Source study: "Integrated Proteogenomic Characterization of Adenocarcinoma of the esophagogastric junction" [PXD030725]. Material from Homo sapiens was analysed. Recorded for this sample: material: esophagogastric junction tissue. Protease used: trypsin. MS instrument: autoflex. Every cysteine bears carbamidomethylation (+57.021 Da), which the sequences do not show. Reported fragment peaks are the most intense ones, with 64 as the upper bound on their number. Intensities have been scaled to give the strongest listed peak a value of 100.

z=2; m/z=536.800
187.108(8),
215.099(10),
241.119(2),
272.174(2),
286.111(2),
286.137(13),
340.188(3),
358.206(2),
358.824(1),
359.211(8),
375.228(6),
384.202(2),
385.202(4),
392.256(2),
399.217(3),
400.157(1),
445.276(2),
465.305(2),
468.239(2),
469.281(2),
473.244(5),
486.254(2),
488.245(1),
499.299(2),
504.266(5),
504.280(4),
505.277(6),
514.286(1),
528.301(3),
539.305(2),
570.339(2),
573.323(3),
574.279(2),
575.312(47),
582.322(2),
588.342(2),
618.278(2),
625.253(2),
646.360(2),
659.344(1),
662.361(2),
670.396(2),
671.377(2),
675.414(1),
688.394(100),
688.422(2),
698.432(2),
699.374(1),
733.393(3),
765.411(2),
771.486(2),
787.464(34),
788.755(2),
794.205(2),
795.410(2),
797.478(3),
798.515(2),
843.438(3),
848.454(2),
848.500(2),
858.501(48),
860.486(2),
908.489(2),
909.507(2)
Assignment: DVAVIAESIR
Estimated probability: 0.99
Not ruled out: n/a
Theoretical neutral mass: 1071.5924 Da; Share of listed intensity explained: 70%; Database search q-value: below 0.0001; Species: Homo sapiens; Measured neutral mass: 1071.585 Da
Marked peaks: 375.228 y_3+ +SIR, 504.280 y_4+ +E, 575.312 y_5+ +A, 688.394 y_6+ +I, 787.464 y_7+ +V, 858.501 y_8+ +A, 215.099 b_2+ +DV, 286.137 b_3+ +A, 385.202 b_4+ +V, 358.206 y_3-NH3+, 670.396 y_6-H2O+, 671.377 y_6-NH3+, 187.108 a_2+